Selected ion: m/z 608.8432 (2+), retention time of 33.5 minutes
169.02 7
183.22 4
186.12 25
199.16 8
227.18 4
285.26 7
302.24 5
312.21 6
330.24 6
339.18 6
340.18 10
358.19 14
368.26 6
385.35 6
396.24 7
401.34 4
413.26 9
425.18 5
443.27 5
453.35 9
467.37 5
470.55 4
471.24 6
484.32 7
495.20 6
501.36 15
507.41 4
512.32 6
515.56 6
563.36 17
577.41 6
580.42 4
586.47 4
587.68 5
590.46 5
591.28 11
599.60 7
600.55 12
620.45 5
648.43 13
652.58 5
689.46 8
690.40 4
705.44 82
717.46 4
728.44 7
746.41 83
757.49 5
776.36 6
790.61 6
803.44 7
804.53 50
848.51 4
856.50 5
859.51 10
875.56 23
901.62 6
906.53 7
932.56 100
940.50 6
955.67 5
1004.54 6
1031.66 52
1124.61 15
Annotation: 501.36 y5, 648.43 y6 +F, 705.44 y7 +G, 804.53 y8 +V, 875.56 y9 +A, 932.56 y10 +G, 1031.66 y11 +V, 580.42 y12(2+) +Q, 186.12 b2 +GQ, 285.26 b3 +V, 413.26 b5 +GA, 512.32 b6 +V, 169.02 b2-NH3, 396.24 b5-NH3, 495.20 b6-NH3, 385.35 a5
Putative peptide: GQVGAVGFGLVGR
Estimated confidence: firm, 99%
Alternatives: none in contention
PTMs: none | Formula: C54H89N17O15 | Share of listed intensity explained: 51% | Cleavages seen: 8 of 12

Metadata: Sample details: run type: fraction series; organism: Candidatus Nanohaloarchaeum antarcticus with Halorubrum lacusprofundi (enrichment co-culture); material: cells (whole cell protein extract); extract: SDS-PAGE gel slice, in-gel trypsin digest; fraction: gel slice 95-175 kDa. The enzyme used for digestion was trypsin. Acquired on Orbitrap Fusion Lumos. The fragment scans are low resolution (about ±0.5 m/z).